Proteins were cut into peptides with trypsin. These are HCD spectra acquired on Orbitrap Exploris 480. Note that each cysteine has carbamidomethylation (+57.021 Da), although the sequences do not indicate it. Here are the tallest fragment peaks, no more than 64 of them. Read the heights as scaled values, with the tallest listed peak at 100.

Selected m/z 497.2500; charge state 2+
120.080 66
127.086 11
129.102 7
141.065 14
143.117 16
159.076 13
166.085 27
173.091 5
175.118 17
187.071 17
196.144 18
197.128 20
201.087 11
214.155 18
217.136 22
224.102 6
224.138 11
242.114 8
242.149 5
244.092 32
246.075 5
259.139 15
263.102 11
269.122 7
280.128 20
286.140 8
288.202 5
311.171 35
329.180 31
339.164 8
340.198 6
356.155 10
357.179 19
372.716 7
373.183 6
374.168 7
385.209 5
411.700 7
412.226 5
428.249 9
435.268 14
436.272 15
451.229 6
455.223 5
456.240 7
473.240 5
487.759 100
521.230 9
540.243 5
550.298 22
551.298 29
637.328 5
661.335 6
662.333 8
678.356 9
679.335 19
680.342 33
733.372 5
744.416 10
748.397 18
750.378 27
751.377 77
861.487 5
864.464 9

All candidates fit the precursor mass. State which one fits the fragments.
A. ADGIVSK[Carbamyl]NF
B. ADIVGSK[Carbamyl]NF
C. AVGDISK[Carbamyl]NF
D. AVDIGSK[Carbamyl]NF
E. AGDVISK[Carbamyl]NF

Result: A, ADGIVSK[Carbamyl]NF.

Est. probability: 0.90
Ion assignments:
166.085	y1
280.128	y2
451.229	y3
637.328	y5
187.071	b2
244.092	b3
357.179	b4
456.240	b5
263.102	y2-17
521.230	y4-17
339.164	b4-18
159.076	a2
329.180	a4
428.249	a5
286.140	internal DGI
373.183	internal SK[Carbamyl]N
385.209	internal DGIV
120.080	immonium F